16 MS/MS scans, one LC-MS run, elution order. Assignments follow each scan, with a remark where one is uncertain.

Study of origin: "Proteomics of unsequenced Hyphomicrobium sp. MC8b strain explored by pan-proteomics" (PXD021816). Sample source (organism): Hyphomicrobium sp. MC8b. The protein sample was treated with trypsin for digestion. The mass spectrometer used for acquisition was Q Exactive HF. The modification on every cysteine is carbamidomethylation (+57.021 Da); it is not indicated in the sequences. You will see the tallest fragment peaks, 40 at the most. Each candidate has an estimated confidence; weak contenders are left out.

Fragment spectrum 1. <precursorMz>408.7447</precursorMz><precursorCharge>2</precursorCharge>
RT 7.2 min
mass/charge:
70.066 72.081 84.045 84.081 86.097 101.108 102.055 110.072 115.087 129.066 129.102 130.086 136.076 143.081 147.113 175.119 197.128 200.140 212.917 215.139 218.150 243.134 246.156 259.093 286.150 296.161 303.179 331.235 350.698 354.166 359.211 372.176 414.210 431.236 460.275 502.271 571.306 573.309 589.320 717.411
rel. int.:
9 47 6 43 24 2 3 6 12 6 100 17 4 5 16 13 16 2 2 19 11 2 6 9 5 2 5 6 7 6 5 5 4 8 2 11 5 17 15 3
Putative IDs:
* VKEELAK (98%)
Modified residues: none; Formula: C36H65N9O12; Protein match: histidine kinase (HYPDE_33643, N0BCZ4); Order not shown by the fragments: none
Peak labels: 72.08 = imm. V, 84.05 = imm. E-H2O, 84.08 = imm. K-NH3, 86.10 = imm. L/I, 101.11 = imm. K, 102.06 = imm. E, 129.10 = y1-H2O, 130.09 = y1-NH3, 147.11 = y1, 200.14 = y2-H2O, 218.15 = y2, 331.24 = y3, 350.70 = y6-NH3^2, 354.17 = internal EEL-H2O, 359.21 = y6^2, 372.18 = internal EEL, 460.28 = y4, 571.31 = y5-H2O, 589.32 = y5, 717.41 = y6

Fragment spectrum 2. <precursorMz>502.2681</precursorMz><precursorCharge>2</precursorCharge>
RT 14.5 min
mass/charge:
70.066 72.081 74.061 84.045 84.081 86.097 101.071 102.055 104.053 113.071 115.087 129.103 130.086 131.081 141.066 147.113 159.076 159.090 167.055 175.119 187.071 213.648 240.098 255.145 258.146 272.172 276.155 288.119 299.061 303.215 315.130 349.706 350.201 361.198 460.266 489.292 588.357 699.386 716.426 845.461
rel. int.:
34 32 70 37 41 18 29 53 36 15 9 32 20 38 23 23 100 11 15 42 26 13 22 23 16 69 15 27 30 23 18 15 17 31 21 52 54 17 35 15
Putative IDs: unassigned

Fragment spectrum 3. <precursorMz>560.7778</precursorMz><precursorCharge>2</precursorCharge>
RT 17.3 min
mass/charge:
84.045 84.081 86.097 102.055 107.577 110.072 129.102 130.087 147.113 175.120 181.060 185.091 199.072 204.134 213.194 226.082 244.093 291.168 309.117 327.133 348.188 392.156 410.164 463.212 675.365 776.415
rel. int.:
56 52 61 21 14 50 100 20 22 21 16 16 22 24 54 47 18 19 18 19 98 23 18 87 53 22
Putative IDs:
* ENTTIVDGSGK (99%)
Modified residues: none; Formula: C45H77N13O20; Order not shown by the fragments: E1-N2, I5-V6
Peak labels: 84.05 = imm. E-H2O, 84.08 = imm. K-NH3, 86.10 = imm. L/I, 102.06 = a1, 129.10 = y1-H2O, 130.09 = y1-NH3, 147.11 = y1, 204.13 = y2, 226.08 = b2-H2O, 244.09 = b2, 291.17 = y3, 327.13 = b3-H2O, 348.19 = y4, 463.21 = y5, 675.37 = y7, 776.42 = y8

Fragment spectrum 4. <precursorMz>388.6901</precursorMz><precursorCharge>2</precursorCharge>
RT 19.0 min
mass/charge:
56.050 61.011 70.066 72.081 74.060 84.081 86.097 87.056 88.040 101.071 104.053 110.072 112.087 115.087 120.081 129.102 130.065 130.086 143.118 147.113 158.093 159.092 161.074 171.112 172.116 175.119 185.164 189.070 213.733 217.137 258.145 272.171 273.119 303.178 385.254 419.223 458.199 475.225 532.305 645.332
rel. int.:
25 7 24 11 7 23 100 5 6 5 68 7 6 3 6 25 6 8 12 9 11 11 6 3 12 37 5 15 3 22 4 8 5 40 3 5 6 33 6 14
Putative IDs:
* MGIGDGAR (75%)
* something else (25%)
Peak labels: 86.10 = imm. L/I, 88.04 = imm. D, 104.05 = imm. M, 112.09 = imm. R-NH3, 143.12 = internal GI-CO, 158.09 = y1-NH3, 161.07 = a2, 171.11 = internal GI, 175.12 = y1, 189.07 = b2, 303.18 = y3, 458.20 = y5-NH3, 475.23 = y5, 645.33 = y7

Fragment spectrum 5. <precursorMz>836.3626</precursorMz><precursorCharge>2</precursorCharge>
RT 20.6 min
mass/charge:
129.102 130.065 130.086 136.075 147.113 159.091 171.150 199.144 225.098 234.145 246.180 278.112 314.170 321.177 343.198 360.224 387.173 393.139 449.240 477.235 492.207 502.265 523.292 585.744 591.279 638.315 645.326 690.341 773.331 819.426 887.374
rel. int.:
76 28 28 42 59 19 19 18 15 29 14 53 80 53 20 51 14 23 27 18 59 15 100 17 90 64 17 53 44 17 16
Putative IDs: no reliable match

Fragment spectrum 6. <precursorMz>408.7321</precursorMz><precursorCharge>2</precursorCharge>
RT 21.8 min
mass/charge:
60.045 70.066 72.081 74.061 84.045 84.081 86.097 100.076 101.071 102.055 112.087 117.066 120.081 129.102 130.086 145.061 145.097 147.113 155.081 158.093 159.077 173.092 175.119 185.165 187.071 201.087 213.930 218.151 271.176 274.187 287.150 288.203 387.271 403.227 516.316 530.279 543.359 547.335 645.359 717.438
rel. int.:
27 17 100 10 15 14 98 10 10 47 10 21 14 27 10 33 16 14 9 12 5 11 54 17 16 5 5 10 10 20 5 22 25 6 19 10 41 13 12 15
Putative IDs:
* SGEGVVIR (85%)
* something else (15%)
Modified residues: none; Formula: C34H61N11O12; Order not shown by the fragments: S1-G2, G4-V5
Peak labels: 60.05 = a1, 72.08 = imm. V, 84.05 = imm. E-H2O, 86.10 = imm. L/I, 102.06 = imm. E, 112.09 = imm. R-NH3, 117.07 = a2, 145.06 = b2, 158.09 = y1-NH3, 159.08 = internal GE-CO, 175.12 = y1, 187.07 = internal GE, 271.18 = y2-NH3, 288.20 = y2, 387.27 = y3, 543.36 = y5

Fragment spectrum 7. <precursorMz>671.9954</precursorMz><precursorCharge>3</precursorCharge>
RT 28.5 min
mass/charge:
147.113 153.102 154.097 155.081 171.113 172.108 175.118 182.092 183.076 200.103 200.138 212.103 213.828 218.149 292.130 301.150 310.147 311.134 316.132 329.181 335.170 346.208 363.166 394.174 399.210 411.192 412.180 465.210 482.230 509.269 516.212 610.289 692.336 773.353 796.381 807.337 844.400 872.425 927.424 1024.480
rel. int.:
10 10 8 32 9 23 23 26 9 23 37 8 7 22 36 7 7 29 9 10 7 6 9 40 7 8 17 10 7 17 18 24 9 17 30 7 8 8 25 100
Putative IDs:
* QAQTAAGYAKPMSAEYQAK (90%)
Modified residues: none; Formula: C87H136N24O29S; Protein match: NAD(P) transhydrogenase subunit alpha part 1 (HYPDE_36753, N0B9X7); Order not shown by the fragments: Q1-A2, Q3-K10, S13-E15
Peak labels: 147.11 = y1, 172.11 = a2, 182.09 = b2-H2O, 183.08 = b2-NH3, 200.10 = b2, 200.14 = y2-H2O, 218.15 = y2, 292.13 = internal YQ, 301.15 = internal AQT, 310.15 = b3-H2O, 311.13 = b3-NH3, 316.13 = internal PMS, 329.18 = y3-NH3, 346.21 = y3, 363.17 = internal YQA, 412.18 = b4-NH3, 482.23 = b5-H2O, 509.27 = y4, 516.21 = internal PMSAE, 610.29 = b7-H2O, 773.35 = b8-H2O, 796.38 = y7, 844.40 = b9-H2O, 927.42 = y8, 1024.48 = y9

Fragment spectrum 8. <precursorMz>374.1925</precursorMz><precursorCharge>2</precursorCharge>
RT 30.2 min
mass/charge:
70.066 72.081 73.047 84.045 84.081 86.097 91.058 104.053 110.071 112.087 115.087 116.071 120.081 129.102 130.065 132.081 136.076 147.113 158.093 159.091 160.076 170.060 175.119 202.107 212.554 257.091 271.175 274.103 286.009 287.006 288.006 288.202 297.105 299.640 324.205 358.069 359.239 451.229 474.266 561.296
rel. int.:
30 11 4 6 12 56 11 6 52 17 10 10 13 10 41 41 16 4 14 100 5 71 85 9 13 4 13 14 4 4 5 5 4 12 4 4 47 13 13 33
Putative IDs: no reliable match

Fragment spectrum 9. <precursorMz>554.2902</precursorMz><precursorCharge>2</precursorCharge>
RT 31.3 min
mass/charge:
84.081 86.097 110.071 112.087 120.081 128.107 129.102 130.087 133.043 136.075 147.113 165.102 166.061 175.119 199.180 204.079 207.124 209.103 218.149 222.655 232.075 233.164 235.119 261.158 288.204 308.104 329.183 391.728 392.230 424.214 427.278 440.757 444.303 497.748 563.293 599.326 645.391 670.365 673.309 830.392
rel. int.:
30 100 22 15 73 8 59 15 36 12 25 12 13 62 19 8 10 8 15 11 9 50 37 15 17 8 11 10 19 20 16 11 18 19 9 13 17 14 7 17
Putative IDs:
* LFCAGDIRR (80%)
* something else (20%)
Peak labels: 86.10 = imm. L/I, 112.09 = imm. R-NH3, 120.08 = imm. F, 133.04 = imm. C(cam), 175.12 = y1, 204.08 = internal CA-CO, 232.08 = internal CA, 233.16 = a2, 261.16 = b2, 308.10 = internal FC, 424.21 = y7^2, 427.28 = y3-NH3, 444.30 = y3, 497.75 = y8^2, 599.33 = y5-NH3, 670.37 = y6-NH3, 830.39 = y7-NH3

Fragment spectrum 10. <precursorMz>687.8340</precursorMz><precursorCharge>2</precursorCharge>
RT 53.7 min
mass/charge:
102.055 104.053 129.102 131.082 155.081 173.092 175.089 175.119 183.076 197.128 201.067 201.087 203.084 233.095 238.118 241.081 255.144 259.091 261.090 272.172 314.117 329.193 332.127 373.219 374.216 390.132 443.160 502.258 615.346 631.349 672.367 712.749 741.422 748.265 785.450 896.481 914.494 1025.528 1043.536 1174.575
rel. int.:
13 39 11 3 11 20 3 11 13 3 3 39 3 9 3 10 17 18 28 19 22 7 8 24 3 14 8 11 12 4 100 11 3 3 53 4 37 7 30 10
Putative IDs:
* EMAEFEHVARR (75%)
* something else (25%)
Peak labels: 102.06 = a1, 104.05 = imm. M, 175.12 = y1, 233.10 = a2, 261.09 = b2, 314.12 = b3-H2O, 332.13 = b3, 443.16 = b4-H2O, 896.48 = y7-H2O, 914.49 = y7, 1025.53 = y8-H2O, 1043.54 = y8

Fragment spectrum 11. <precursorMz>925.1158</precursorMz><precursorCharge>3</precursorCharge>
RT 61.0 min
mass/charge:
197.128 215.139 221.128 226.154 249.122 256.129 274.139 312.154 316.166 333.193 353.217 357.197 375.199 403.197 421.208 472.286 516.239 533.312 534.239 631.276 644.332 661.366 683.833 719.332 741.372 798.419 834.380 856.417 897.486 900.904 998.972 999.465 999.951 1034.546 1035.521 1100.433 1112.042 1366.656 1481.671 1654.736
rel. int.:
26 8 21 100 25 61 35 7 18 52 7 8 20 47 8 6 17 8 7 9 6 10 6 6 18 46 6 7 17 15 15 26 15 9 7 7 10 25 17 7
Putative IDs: not identified

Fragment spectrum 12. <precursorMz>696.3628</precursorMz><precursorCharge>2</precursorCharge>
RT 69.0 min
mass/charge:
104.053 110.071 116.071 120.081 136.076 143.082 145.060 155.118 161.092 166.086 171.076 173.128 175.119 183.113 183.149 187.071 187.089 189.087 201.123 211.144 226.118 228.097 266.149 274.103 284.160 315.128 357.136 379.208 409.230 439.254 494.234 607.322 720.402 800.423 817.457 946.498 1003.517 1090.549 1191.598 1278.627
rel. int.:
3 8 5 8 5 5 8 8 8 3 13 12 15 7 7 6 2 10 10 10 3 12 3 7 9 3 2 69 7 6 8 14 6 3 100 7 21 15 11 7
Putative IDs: no confident match

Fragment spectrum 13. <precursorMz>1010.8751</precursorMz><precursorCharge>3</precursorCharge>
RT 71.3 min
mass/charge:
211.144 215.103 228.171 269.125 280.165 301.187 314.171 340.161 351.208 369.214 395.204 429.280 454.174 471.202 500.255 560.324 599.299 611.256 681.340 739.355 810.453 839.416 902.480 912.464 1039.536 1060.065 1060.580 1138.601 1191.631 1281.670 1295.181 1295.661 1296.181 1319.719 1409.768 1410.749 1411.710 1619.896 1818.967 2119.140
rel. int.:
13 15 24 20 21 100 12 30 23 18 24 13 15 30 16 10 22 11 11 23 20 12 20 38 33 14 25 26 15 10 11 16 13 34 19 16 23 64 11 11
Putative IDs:
* VDVKPGNAMPLSAMPIGTIVHNVEMKPGK (65%)
* VDVKPGNAMPLASMPIGTIVHNVEMKPGK (25%)
Peak labels for the leading candidate: 211.14 = internal PL, 215.10 = b2, 228.17 = internal VK, 269.13 = internal PGN, 301.19 = y3, 314.17 = b3, 340.16 = internal PGNA, 369.21 = internal PLSA, 429.28 = y4, 471.20 = internal PGNAM, 500.26 = internal PLSAM, 560.32 = y5, 810.45 = y15^2, 902.48 = y8, 912.46 = b9, 1039.54 = y9, 1060.07 = y20^2, 1138.60 = y10, 1191.63 = b12-H2O, 1295.18 = y25^2, 1409.77 = y13, 1411.71 = b14, 1619.90 = y15, 2119.14 = y20

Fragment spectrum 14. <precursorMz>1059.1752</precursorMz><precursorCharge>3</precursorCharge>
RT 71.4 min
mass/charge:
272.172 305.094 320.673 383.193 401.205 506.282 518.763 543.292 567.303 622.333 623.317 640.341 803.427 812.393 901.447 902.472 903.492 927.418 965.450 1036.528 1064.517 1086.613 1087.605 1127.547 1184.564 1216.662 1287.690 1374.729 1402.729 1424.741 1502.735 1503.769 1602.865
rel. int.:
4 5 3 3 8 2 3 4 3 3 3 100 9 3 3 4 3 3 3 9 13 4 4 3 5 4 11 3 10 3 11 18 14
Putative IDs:
* LAQDFSM[+15.9949]RVPLVDGQGNFGSIDGDPPAAER (90%)
Modified residues: oxidation on M7; Formula: C136H211N39O47S; Protein match: DNA gyrase subunit A (gyrA, N0BD35); Order not shown by the fragments: L1-R8, P10-F18, S20-I21, G23-D24, P26-R30
Peak labels: 320.67 = y6^2, 543.29 = y5, 622.33 = y6-H2O, 623.32 = y6-NH3, 640.34 = y6, 812.39 = y8, 927.42 = y9, 965.45 = b8, 1036.53 = a9, 1064.52 = b9, 1127.55 = y11, 1184.56 = y12

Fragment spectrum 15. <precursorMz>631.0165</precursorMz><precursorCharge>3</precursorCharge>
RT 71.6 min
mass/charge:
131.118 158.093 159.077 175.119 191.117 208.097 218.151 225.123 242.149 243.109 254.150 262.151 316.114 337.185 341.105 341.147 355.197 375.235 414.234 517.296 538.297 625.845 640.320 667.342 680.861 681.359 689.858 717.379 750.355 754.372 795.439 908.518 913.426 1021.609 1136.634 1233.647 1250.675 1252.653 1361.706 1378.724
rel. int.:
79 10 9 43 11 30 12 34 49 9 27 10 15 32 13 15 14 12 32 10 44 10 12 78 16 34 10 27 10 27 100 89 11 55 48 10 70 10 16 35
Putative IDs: unassigned

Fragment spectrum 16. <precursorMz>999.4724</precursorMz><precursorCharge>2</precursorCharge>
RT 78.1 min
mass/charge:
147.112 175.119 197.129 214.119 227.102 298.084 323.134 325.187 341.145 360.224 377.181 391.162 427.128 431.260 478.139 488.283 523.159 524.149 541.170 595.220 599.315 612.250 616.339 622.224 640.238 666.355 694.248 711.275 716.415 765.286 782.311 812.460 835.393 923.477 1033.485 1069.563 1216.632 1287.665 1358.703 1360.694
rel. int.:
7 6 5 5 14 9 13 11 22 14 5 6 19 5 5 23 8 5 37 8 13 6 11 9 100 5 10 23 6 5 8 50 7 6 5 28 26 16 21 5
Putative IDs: unknown